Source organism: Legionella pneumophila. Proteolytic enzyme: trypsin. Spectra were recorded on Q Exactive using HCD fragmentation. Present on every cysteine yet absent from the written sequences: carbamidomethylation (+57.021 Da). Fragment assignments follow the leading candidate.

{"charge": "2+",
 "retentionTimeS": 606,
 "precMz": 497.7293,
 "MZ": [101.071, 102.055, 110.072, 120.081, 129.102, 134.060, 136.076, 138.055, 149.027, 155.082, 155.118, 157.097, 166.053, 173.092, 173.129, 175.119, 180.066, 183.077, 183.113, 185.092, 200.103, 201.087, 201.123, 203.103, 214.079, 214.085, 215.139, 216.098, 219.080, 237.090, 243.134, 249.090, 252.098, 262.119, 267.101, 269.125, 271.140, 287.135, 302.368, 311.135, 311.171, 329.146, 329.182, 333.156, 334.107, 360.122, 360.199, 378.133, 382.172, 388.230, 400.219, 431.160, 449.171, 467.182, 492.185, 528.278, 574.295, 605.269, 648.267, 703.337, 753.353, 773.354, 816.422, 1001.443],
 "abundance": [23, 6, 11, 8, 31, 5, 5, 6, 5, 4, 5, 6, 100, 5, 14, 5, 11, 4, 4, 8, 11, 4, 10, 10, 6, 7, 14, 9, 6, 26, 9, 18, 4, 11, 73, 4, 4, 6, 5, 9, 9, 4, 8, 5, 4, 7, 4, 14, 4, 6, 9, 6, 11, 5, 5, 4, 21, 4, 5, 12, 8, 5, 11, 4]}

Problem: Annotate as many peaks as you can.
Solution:
166.053: y1 +M[Oxidation]
267.101: y2 +T
467.182: y4 +AE
201.123: b2 +LS
329.182: b3 +Q
400.219: b4 +A
528.278: b5 +Q
203.103: y2-CH4SO
249.090: y2-H2O
378.133: y3-H2O
449.171: y4-H2O
648.267: y6-H2O
183.113: b2-H2O
311.171: b3-H2O
173.129: a2
173.092: internal-AE-CO
183.077: internal-AE-H2O
200.103: internal-QA
201.087: internal-AE
216.098: internal-SQ
269.125: internal-SQA-H2O
271.140: internal-AQA
287.135: internal-SQA
311.135: internal-QAE-H2O
329.146: internal-QAE
101.071: imm. Q
102.055: imm. E

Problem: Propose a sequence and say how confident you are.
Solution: LSQAQAETM[Oxidation] (high)

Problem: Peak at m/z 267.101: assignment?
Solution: Peak m/z 267.101 -> y2: the last 2 residues (TM), charge 1+.

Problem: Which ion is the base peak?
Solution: The ion y1 accounts for m/z 166.053: the last residue (M), charge 1+.

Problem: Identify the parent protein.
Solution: OmpA family protein (JBJ86_09025, A0AAN5T580), residues 181 to 189 (not unique: other genes encoding it, 4).

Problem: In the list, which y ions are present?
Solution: y1, y2 and y4.